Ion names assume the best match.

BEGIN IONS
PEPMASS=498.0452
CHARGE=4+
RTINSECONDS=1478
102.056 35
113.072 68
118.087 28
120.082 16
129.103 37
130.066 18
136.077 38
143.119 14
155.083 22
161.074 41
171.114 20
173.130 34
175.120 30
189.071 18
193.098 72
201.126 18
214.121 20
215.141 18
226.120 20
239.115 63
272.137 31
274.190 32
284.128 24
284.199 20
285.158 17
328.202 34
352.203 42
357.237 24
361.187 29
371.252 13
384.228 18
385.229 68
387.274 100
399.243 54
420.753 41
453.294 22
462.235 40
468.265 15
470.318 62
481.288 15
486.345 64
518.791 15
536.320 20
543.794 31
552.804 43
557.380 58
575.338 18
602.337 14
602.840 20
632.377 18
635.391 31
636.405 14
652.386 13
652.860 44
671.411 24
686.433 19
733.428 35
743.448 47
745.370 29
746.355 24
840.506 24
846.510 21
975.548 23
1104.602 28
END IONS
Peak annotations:
175.120: y1
274.190: y2
387.274: y3
486.345: y4
557.380: y5
686.433: y6
743.448: y7
840.506: y8
420.753: y8²⁺
239.115: b2
352.203: b3
536.320: b5
635.391: b6
468.265: b9²⁺
575.338: b11²⁺
652.386: b13²⁺
284.128: int. PGE
284.199: int. ALV
102.056: E immonium
Call: THIALVKGDITPGEAVLVR
Reliability: 0.99
PTMs: none
Precursor mass error: +4.9 ppm
Bonds covered: 13 of 18
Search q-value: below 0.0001
Observed mass: 1988.152 Da
Order taken from the database: T1-H2, A4-L5, K7-D9, I10-T11

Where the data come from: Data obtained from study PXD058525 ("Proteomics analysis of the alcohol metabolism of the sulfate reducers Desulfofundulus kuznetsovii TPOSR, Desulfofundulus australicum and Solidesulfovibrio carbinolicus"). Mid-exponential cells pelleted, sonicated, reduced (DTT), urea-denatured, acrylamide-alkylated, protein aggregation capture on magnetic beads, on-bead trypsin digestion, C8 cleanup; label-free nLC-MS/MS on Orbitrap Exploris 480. Enzyme used for proteolysis: trypsin. Instrument = Orbitrap Exploris 480; fragmentation = HCD.